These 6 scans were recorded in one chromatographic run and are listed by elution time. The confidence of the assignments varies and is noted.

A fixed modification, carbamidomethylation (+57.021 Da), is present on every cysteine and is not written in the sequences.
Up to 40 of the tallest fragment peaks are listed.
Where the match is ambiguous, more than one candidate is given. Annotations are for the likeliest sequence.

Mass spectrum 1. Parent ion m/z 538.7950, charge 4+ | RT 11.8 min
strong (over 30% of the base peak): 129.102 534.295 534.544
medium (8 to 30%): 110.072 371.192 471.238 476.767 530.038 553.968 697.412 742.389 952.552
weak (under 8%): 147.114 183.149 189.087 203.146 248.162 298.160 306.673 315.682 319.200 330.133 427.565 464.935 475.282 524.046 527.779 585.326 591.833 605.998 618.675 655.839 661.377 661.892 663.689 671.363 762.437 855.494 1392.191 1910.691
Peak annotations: 534.544 is prec-17(4+); 534.295 is prec-18(4+); 129.102 is y1-18; 553.968 is y15(3+); 742.389 is y7; 110.072 is immonium H; 371.192 is b6-18(2+); 476.767 is y9(2+); 471.238 is b8-18(2+); 147.114 is y1; 248.162 is y2; 319.200 is y3; 330.133 is int EAE; 527.779 is b9-18(2+); 475.282 is b4-18; 306.673 is b5-18(2+); 315.682 is b5(2+)
Candidates, best first:
  [+42.0106]-KKGHHEAEIKPLAQSHATK - fairly confident, 90%

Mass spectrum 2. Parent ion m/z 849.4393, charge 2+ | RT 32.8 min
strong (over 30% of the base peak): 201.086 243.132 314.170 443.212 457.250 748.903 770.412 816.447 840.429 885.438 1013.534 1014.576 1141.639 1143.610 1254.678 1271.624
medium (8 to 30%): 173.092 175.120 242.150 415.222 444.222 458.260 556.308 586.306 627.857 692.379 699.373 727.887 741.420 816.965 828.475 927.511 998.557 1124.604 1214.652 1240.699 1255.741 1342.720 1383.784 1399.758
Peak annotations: 443.212 is b4; 457.250 is y4; 1013.534 is y9; 885.438 is y8; 314.170 is b3; 201.086 is b2; 840.429 is prec-17(2+); 1254.678 is y11; 748.903 is y13(2+); 770.412 is y7; 243.132 is int EL; 699.373 is y6; 242.150 is int IQ; 175.120 is y1; 173.092 is a2
Candidates, best first:
  AELEIQKDALEPGQR selected as M+1 - fairly confident, 90%

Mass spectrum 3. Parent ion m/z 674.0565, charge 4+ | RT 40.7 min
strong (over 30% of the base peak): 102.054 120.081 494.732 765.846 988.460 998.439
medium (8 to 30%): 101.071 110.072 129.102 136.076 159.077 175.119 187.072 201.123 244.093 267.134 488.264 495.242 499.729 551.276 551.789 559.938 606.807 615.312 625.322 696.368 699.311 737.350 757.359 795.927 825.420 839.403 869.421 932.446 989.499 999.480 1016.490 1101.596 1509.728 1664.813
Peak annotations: 120.081 is immonium F; 988.460 is y8; 765.846 is y13(2+); 494.732 is y8(2+); 102.054 is immonium E; 998.439 is b8-18; 551.276 is y9(2+); 136.076 is immonium Y; 187.072 is int GE; 244.093 is int DQ; 488.264 is y4; 159.077 is int GE-28; 110.072 is immonium H; 101.071 is immonium Q; 499.729 is b8-18(2+); 175.119 is y1; 625.322 is y5; 737.350 is y12(2+); 615.312 is y10(2+)
Candidates, best first:
  [+42.0106]-TCLHYLGEFGEDQIYEAHQQGR - fairly confident, 90%

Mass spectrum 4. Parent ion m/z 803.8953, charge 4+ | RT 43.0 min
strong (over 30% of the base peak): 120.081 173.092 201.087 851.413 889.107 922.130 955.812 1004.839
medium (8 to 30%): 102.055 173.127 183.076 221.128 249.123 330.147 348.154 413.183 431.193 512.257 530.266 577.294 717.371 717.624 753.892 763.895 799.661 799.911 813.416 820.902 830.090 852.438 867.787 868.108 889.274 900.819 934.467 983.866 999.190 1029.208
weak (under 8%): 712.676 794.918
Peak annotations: 889.107 is y23(3+); 955.812 is y25(3+); 922.130 is y24(3+); 120.081 is immonium F; 201.087 is b2; 173.092 is a2; 1004.839 is y26(3+); 851.413 is y22(3+); 577.294 is y10(2+); 431.193 is b4-18; 183.076 is b2-18; 249.123 is int FT; 348.154 is b3; 530.266 is b5-18; 221.128 is int FT-28; 330.147 is b3-18; 102.055 is a1
Candidates, best first:
  EAFTVIDQNRDGIIDKEDLRDTFAAM[+15.9949]GR - fairly confident, 90%

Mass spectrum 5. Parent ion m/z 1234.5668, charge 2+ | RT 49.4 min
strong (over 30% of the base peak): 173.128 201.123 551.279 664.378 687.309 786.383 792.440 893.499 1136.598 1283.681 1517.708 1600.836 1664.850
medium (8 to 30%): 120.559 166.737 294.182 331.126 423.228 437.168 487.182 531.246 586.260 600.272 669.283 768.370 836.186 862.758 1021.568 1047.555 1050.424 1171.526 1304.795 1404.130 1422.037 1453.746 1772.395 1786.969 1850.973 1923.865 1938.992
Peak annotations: 1517.708 is y12; 173.128 is a2; 551.279 is y4; 786.383 is b9-18; 201.123 is b2; 792.440 is y6; 664.378 is y5; 687.309 is b8-18; 423.228 is y3; 294.182 is y2; 600.272 is b7-18; 331.126 is int EGGS; 531.246 is b6
Candidates, best first:
  TVEGGSSSVFSM[+15.9949]FDQTQIQEFK - fairly confident, 90%

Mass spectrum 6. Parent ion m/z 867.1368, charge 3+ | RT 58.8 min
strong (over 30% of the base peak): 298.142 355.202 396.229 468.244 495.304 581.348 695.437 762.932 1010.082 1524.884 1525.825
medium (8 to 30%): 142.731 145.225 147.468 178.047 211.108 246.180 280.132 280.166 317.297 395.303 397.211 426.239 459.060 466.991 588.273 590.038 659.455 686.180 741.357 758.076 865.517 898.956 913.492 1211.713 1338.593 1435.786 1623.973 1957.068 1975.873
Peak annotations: 468.244 is b5; 298.142 is b3; 397.211 is b4; 211.108 is b2; 246.180 is y2; 280.132 is b3-18
Candidates, best first:
  [+42.0106]-APSVALPVAQVPTDPGHFSVLLDVK - tentative, 60%

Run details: Sample source (organism): Homo sapiens. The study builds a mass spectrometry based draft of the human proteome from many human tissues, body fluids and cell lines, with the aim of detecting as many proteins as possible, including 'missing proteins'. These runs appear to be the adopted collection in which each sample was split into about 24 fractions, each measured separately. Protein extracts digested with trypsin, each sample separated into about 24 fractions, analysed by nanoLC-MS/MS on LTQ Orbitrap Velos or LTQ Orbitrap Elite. Digestion: trypsin. Fragmented by HCD.